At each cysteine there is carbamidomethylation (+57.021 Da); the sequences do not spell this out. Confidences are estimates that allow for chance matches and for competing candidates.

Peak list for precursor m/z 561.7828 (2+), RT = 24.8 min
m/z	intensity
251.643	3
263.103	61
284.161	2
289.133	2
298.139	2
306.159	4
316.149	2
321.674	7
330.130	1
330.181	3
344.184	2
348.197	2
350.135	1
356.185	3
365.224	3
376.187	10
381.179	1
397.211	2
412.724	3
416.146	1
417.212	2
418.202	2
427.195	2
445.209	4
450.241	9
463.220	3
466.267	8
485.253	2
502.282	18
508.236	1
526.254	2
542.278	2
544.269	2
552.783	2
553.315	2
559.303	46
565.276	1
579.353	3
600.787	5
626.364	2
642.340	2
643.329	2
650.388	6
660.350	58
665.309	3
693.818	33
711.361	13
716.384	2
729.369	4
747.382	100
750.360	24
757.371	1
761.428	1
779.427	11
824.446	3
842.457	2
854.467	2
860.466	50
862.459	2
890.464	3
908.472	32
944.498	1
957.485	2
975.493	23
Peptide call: FDLSTGPVMR
Confidence: 99%
Competing matches: none found
Mods: none; Theoretical neutral mass: 1121.5539 Da; Precursor mass error: -2.6 ppm; Protein match: Non-ribosomal peptide synthetase (MXAN_4296, Q1D4F2); Position in protein: 177-186; Residues whose order the peaks leave open: P7-V8, M9-R10
Identified fragments:
263.103  b2
289.133  y2-NH3
298.139  internal-DLS-H2O
306.159  y2
316.149  internal-DLS
321.674  y6-H2O^2
376.187  b3
445.209  b4-H2O
463.220  b4
485.253  y4-NH3
502.282  y4
542.278  y5-NH3
552.783  parent-H2O^2
559.303  y5
642.340  y6-H2O
643.329  y6-NH3
660.350  y6
729.369  y7-H2O
747.382  y7
842.457  y8-H2O
860.466  y8
957.485  y9-H2O
975.493  y9

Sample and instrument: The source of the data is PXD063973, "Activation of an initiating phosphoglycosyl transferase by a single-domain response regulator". The analysed material came from Myxococcus xanthus DK 1622. Sample conditions: strain: DK1622 background; material: cells. Proteolysis was carried out with trypsin. Fragmentation: HCD; instrument: Orbitrap Exploris 480.